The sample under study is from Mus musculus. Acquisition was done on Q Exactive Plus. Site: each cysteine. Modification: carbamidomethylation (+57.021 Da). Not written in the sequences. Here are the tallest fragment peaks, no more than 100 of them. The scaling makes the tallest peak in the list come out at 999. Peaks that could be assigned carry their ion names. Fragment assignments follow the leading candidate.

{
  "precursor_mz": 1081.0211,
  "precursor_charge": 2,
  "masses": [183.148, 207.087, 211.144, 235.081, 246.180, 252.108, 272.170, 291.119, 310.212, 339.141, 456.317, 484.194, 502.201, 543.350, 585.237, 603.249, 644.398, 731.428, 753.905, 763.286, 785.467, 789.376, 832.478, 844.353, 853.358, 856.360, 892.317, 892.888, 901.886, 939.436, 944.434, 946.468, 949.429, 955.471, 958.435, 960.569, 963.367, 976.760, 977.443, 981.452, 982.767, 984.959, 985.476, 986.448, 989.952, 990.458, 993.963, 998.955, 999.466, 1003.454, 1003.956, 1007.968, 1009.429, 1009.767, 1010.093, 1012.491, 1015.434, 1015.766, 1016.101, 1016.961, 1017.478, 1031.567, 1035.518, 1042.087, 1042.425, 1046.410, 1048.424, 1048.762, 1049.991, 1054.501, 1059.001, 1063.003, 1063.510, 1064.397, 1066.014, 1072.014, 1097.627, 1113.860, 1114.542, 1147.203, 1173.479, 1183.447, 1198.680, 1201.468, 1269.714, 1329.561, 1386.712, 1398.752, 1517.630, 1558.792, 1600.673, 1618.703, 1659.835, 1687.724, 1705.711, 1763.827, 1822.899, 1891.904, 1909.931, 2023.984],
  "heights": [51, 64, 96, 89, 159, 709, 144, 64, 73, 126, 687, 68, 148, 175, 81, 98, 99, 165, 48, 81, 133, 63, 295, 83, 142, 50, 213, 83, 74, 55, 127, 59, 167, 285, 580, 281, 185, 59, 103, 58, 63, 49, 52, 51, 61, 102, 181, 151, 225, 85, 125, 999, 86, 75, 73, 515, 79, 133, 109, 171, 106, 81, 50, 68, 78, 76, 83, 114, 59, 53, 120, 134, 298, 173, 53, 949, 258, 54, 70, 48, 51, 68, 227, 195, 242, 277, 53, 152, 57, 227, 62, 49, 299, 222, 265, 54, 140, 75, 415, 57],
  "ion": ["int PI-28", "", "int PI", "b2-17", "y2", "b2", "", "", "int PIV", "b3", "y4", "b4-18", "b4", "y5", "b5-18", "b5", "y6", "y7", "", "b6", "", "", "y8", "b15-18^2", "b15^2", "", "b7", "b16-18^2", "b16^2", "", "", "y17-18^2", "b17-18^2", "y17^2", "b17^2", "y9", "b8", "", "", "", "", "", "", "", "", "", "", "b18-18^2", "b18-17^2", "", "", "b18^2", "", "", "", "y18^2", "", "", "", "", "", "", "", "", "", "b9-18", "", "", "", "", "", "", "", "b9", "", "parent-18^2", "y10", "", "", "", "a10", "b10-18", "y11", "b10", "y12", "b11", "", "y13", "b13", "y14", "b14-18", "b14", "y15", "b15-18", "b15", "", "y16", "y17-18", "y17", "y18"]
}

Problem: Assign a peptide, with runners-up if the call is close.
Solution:
1. HNSYTCEATHKTSTSPIVK 99%

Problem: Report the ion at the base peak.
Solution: The ion b18^2 accounts for m/z 1007.968: the first 18 residues (HNSYTCEATHKTSTSPIV), charge 2+.

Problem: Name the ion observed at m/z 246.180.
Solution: The ion at m/z 246.180 is y2, corresponding to the last 2 residues (VK), charge 1+.

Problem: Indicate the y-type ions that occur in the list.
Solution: y2, y4, y5, y6, y7, y8, y9, y10, y11, y12, y13, y14, y15, y16, y17 and y18.